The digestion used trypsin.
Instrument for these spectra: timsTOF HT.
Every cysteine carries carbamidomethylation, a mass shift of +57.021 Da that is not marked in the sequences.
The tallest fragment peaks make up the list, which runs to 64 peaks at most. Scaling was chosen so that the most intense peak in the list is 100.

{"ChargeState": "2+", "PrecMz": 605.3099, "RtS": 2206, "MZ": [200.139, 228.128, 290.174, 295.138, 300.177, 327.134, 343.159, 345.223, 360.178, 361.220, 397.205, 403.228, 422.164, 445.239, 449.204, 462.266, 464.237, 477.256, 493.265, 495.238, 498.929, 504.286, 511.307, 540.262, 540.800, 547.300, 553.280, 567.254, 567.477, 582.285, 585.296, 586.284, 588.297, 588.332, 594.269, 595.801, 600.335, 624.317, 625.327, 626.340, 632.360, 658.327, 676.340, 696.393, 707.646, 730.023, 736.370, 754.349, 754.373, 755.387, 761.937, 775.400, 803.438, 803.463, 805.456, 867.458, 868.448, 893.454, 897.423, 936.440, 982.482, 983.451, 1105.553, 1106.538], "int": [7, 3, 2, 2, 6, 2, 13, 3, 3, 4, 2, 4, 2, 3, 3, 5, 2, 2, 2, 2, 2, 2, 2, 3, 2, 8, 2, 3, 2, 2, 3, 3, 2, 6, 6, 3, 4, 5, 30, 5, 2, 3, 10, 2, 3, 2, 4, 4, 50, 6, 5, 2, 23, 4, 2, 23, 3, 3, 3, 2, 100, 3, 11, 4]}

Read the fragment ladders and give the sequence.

Precursor at m/z 605.3099 and 2+, hence neutral mass 1208.605 Da.

y series, reading in from the C-terminus, initial value water plus a proton (19.018):
y 361.220: +342.202 = a stretch of undetermined residues
y 462.266: +101.046 = T
y 625.327: +163.061 = Y
y 754.373: +129.046 = E
y 867.458: +113.085 = L/I
y 982.482: +115.024 = D
Step from the last y ion to MH+: 227.13 = a gap consistent with A + R, or L/I + N, or Q + V

b series (read from the N-terminus; start 1.007, a proton):
b 343.159: +342.152 = a stretch of undetermined residues
b 585.296: +242.137 = a gap consistent with E + L/I, or K + N
b 936.440: +351.144 = a stretch of undetermined residues
The gap from the last b ion to the whole peptide (MH+, less water) is 255.16, which corresponds to a gap consistent with R + V

b 936.440 plus y 361.220 differs from the neutral mass plus two protons by 87.04 = S

That gives {227.13}DLEYTS{255.16}; these steps do not settle the rest. Mass does not tell L from I, so L stands for either.

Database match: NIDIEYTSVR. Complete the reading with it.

The gap of 227.13 is NI, calculated 227.127.
The gap of 255.16 is VR, calculated 255.170.
Whole peptide: calculated 1208.604 Da, measured 1208.605.

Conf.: firm
Peak identities: 361.220 y3 | 462.266 y4 | 625.327 y5 | 754.373 y6 | 867.458 y7 | 982.482 y8 | 343.159 b3 | 585.296 b5 | 936.440 b8 | 445.239 y4-NH3 | 736.370 y6-H2O | 200.139 a2